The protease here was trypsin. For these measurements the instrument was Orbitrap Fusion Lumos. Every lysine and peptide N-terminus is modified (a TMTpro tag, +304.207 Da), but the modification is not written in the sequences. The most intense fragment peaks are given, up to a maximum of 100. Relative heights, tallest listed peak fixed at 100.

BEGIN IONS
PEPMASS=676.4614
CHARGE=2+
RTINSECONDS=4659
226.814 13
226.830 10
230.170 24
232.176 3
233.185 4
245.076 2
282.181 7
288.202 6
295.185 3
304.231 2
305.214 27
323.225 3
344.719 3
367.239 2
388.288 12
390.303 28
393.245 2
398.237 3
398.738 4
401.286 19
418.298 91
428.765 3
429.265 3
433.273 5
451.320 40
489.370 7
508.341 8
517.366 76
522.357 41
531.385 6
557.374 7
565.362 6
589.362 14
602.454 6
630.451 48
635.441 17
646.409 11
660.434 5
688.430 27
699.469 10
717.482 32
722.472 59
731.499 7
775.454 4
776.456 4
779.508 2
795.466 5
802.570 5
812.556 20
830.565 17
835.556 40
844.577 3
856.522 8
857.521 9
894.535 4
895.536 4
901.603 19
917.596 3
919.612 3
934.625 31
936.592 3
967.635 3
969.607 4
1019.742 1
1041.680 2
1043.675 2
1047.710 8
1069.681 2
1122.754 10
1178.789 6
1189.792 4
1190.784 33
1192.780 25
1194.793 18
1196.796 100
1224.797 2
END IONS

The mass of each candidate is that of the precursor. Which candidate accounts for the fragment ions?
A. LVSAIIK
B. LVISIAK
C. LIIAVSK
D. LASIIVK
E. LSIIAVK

The answer is B. Matching the b and y ions to the spectrum gives 6 for A, 12 for B, 5 for C, 4 for D and 5 for E.

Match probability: 98%
Ion assignments: 305.214 tag ion | 390.303 a1 | 418.298 b1 | 451.320 y1 | 489.370 a2 | 517.366 b2 | 522.357 y2 | 602.454 a3 | 630.451 b3 | 635.441 y3 | 699.469 b4-H2O | 717.482 b4 | 722.472 y4 | 802.570 a5 | 812.556 b5-H2O | 830.565 b5 | 835.556 y5 | 901.603 b6 | 917.596 y6-NH3 | 934.625 y6